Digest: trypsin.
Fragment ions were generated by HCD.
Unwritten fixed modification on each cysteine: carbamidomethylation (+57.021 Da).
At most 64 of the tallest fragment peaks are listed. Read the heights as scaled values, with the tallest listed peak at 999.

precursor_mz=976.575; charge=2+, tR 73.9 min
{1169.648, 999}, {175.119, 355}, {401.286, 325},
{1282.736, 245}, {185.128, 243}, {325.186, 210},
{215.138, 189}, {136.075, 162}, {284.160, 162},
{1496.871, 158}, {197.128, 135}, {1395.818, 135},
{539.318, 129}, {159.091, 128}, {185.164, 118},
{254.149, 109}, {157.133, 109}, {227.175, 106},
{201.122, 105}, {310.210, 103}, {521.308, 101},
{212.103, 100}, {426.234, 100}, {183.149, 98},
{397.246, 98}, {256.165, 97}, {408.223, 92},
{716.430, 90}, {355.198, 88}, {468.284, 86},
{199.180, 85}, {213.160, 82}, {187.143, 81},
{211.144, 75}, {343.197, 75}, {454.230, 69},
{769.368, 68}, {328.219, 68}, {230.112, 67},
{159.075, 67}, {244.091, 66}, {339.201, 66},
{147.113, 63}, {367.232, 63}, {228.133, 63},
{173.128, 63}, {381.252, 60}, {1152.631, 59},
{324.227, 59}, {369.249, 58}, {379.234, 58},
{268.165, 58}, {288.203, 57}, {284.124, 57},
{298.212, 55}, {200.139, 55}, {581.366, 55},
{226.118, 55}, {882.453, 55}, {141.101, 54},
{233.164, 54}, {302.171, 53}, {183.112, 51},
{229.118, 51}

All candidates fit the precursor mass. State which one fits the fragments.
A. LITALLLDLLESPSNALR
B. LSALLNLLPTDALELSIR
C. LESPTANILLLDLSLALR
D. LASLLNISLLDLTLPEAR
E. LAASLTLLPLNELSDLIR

LAASLTLLPLNELSDLIR, option E. Series b and y, matched ions: 4 for A, 3 for B, 2 for C, 2 for D and 11 for E.

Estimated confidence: confident
Annotated peaks:
  157.133 a2
  159.075 internal AS
  173.128 internal SL-CO
  175.119 y1
  183.112 internal SL-H2O
  183.149 internal LP-CO
  185.128 b2
  187.143 internal LT-CO
  197.128 internal LT-H2O
  199.180 internal LL-CO
  200.139 internal LN-CO
  201.122 internal SL
  211.144 internal LP
  212.103 internal AAS-H2O
  215.138 internal LT
  227.175 internal LL
  228.133 internal LN
  229.118 internal DL
  230.112 internal AAS
  244.091 internal NE
  256.165 b3
  284.160 internal SLT-H2O
  288.203 y2
  302.171 internal SLT
  324.227 internal LLP
  325.186 b4-H2O
  343.197 b4
  401.286 y3
  454.230 internal PLNE
  539.318 b6-H2O
  716.430 y6
  1152.631 y10-NH3
  1169.648 y10
  1282.736 y11
  1395.818 y12
  1496.871 y13